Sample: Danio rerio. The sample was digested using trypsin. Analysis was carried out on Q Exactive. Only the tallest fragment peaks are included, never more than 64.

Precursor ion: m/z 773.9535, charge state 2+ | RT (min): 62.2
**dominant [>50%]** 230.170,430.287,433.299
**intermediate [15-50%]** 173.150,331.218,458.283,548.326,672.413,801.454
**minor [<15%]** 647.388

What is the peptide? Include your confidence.
[TMT6plex]-TVIEEVVDGK[TMT6plex], 99%

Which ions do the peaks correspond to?
433.299  y2
548.326  y3
647.388  y4
331.218  b1
430.287  b2
672.413  b4
801.454  b5
230.170  cleaved tag

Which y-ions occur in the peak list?
y2, y3 and y4.

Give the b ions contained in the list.
b1, b2, b4 and b5.

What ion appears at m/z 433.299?
It is y2 at m/z 433.299: the last 2 residues (GK), charge 1+.